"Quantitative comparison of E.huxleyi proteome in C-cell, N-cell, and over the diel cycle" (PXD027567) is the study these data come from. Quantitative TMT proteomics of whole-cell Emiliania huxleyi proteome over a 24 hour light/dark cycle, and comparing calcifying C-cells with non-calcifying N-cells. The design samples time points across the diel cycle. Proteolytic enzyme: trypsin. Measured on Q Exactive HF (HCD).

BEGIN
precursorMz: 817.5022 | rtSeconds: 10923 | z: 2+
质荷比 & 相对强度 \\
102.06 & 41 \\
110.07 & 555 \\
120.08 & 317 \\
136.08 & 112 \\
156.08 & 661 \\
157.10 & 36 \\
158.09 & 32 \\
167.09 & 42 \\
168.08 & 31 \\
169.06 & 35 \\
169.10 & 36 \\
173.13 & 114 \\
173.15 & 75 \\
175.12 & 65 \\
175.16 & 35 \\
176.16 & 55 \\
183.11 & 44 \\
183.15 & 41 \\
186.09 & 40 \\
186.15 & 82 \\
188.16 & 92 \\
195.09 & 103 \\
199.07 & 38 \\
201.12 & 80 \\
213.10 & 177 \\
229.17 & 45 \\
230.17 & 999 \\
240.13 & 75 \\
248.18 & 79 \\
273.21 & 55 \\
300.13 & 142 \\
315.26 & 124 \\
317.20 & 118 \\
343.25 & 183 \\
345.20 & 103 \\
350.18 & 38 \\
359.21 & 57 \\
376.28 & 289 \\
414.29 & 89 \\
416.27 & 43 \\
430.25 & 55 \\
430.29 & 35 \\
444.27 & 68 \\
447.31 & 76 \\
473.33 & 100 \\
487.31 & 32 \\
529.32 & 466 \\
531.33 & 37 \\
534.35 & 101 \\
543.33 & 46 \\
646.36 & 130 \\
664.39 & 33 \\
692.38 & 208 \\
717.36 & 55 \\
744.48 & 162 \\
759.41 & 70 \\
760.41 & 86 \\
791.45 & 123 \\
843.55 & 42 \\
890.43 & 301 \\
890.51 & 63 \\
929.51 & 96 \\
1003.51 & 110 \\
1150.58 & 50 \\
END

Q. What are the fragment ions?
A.
ion	m/z
y1	376.28
y2	447.31
y3	534.35
y5	744.48
y6	843.55
b1	343.25
b2	414.29
b3	529.32
b4	692.38
b5	791.45
b6	890.51
y2-17	430.29
a1	315.26
a4	664.39
immonium Y	136.08
whole tag	230.17

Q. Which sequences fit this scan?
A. (+229.16)-LADYVVPLSAK(+229.16)
Confidence: 99%

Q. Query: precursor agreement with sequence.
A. The calculated m/z equals 817.5001; accordingly, the error equals +2.6 ppm.